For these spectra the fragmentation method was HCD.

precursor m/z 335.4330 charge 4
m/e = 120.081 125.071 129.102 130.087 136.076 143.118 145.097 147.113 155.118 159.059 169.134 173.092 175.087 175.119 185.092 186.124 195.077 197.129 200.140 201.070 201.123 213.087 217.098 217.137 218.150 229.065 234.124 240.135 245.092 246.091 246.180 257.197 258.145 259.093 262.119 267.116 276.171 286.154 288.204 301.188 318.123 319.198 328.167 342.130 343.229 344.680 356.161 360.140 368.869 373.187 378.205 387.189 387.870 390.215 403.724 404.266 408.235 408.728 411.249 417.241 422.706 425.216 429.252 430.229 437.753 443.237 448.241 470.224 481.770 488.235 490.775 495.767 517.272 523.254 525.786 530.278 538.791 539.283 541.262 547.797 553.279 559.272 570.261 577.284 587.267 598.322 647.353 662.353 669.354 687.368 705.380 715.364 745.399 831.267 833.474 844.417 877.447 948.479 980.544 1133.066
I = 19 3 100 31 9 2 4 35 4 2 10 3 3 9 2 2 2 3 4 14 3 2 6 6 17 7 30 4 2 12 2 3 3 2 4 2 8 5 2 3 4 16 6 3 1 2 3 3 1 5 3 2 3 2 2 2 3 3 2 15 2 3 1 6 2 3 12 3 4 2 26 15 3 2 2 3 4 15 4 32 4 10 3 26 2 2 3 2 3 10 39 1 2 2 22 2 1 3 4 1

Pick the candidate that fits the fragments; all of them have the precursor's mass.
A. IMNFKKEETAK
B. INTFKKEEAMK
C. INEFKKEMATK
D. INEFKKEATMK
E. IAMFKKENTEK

Choice A (IMNFKKEETAK). b and y ions matched to peaks: 11 for A, 2 for B, 2 for C, 1 for D and 1 for E.

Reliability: confident
Identified fragments:
y1	147.113
y2	218.150
y3	319.198
y4	448.241
y5	577.284
y6	705.380
y7	833.474
y7++	417.241
y8	980.544
y8++	490.775
y9++	547.797
y1-H2O	129.102
y1-NH3	130.087
y2-H2O	200.140
y2-NH3	201.123
y3-H2O	301.188
y4-H2O	430.229
y5-H2O	559.272
y6-H2O	687.368
y6-NH3++	344.680
y7-H2O++	408.235
y7-NH3++	408.728
y8-H2O++	481.770
y9-H2O++	538.791
y9-NH3++	539.283
b4-H2O	488.235
a2	217.137
internal TA-CO	145.097
internal TA	173.092
internal NF-CO	234.124
internal KE-H2O	240.135
internal MN	246.091
internal KK	257.197
internal KE	258.145
internal EE	259.093
internal NF	262.119
internal FK	276.171
internal EET-H2O	342.130
internal EET	360.140
internal KEE	387.189
internal NFK	390.215
internal FKK	404.266
immonium F	120.081